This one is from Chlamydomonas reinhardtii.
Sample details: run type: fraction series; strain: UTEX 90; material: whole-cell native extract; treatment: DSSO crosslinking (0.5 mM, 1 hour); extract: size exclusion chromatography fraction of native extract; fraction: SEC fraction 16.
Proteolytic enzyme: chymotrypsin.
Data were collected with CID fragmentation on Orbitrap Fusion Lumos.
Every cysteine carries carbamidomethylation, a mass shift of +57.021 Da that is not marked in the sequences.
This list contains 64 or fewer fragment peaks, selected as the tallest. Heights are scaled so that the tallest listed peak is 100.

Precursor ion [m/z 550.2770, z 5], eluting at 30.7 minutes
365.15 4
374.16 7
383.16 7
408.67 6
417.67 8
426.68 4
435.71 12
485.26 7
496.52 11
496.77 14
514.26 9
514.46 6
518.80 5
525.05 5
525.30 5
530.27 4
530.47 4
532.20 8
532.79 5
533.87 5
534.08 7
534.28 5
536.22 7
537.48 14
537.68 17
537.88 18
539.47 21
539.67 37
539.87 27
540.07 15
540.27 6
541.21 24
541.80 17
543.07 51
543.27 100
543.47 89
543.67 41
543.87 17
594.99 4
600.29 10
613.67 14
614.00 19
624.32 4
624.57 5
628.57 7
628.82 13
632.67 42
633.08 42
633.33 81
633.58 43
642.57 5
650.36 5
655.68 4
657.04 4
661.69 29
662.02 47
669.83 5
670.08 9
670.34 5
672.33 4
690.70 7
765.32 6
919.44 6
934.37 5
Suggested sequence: AM(+15.99)TRDSSSGGSIRLITLDGTGAHHKY
Probability: 0.60
Ion assignments: 662.02 y19 3+ isotope | 632.67 y18 3+ | 661.69 y19 3+ | 614.00 y17 3+ isotope | 537.88 precursor-CH4SO 5+ 2nd isotope | 537.68 precursor-CH4SO 5+ isotope | 613.67 y17 3+ | 537.48 precursor-CH4SO 5+ | 435.71 y8 2+ | 600.29 y11 2+ | 417.67 b8-H2O 2+ | 690.70 y20 3+ | 383.16 b7 2+ | 374.16 b7-H2O 2+ | 765.32 b7 | 426.68 b8 2+